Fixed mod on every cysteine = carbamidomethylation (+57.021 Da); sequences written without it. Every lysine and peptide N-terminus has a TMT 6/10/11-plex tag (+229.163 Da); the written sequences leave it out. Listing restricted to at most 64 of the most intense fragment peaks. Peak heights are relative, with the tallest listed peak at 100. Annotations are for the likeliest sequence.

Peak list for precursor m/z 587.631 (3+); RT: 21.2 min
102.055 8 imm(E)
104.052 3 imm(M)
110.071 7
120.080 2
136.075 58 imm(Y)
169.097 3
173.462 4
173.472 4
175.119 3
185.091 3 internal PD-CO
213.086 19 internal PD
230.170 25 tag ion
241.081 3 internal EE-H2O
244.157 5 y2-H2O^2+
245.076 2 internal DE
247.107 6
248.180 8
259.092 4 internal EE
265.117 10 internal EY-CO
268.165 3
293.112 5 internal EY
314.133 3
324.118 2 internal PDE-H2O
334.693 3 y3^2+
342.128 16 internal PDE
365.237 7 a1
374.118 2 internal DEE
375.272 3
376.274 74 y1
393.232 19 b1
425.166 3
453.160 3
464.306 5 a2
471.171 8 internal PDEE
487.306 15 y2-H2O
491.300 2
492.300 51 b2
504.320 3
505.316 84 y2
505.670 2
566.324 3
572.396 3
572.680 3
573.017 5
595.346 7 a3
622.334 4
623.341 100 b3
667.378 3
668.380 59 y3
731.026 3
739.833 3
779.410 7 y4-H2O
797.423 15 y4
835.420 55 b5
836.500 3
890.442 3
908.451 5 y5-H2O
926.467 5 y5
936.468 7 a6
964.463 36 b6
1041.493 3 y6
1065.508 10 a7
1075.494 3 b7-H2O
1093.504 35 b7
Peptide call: YVMPDEEYEK
Assignment confidence: 0.99
Modifications: only the fixed ones
Chemical formula: C74[13C]8H123N13[15N]2O25S
Explained intensity: 90%
Backbone bonds with an ion: 9 of 9
Protein match: CAP-Gly domain-containing protein (CTHT_0008380, G0S014)
Location: 101-110
Taxon: Chaetomium thermophilum
Measured neutral mass: 1759.871 Da
Order not fixed by the main ion series: none

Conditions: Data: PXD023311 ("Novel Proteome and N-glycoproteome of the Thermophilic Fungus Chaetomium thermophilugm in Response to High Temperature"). The sample is from Thermochaetoides thermophila. The sample: strain: CGMCC 3.17990; material: mycelium; medium: CCM medium; time: 3 days growth; temperature: 30, 50 and 55 °C mixed in one TMT set; fraction: 3. Proteins were cut into peptides with trypsin. Instrument and fragmentation method: Q Exactive Plus, HCD.